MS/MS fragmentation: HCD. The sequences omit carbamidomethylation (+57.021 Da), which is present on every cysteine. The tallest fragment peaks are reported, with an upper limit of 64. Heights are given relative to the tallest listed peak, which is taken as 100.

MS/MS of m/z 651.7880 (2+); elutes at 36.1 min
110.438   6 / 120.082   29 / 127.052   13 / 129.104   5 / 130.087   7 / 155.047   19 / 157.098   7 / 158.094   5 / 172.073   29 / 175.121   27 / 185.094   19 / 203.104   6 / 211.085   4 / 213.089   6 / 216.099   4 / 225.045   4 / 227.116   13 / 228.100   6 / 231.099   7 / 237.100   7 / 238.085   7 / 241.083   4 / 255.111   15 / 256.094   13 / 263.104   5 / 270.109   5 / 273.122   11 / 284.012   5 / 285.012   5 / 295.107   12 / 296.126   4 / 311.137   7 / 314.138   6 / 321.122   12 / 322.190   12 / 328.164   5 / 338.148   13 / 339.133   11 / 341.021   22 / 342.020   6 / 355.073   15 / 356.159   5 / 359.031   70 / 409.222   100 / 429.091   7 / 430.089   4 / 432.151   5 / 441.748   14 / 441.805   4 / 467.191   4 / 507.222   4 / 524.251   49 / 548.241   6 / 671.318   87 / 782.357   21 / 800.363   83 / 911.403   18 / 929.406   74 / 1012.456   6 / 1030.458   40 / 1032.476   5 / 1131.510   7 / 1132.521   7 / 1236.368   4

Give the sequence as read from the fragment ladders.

Precursor m/z = 651.7880, charge = 2+, neutral mass = 1301.561 Da.

Start at 19.018 (water plus a proton) and follow the y series from the C-terminus:
y1 175.121: +156.103 = R
y2 322.190: +147.069 = F
y3 409.222: +87.032 = S
y4 524.251: +115.029 = D
y5 671.318: +147.067 = F
y6 800.363: +129.045 = E
y7 929.406: +129.043 = E
y8 1030.458: +101.052 = T
y9 1131.510: +101.052 = T
What remains between the final y ion and the whole peptide (MH+)? 171.06 = a gap consistent with G + N

b-ion ladder, read starting at the N-terminus, from a single proton (1.007):
b2 172.073: +171.066 = a gap consistent with G + N
b3 273.122: +101.049 = T

Combined: (171.066 Da)TTEEFDSFR. These steps give only the mass of each gap.

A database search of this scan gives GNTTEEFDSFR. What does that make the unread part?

171.066 = GN (calculated 171.064)
Calculated mass 1301.552 Da; observed 1301.561 Da.

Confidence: 99%
Peak annotations: y3 = 409.222 | y5 = 671.318 | y6 = 800.363 | y7 = 929.406 | y4 = 524.251 | y8 = 1030.458 | b2 = 172.073 | immonium F = 120.082 | y1 = 175.121 | y6-H2O = 782.357 | b2-NH3 = 155.047 | internal TT-H2O = 185.094 | y7-H2O = 911.403 | b3-H2O = 255.111 | b3-NH3 = 256.094 | y2 = 322.190 | b3 = 273.122 | y9 isotope = 1132.521 | internal TE = 231.099 | y9 = 1131.510 | y8-H2O = 1012.456 | internal TE-H2O = 213.089 | internal TT = 203.104 | b4-H2O = 356.159 | y1-NH3 = 158.094 | internal FD = 263.104 | internal NT = 216.099 | y4-NH3 = 507.222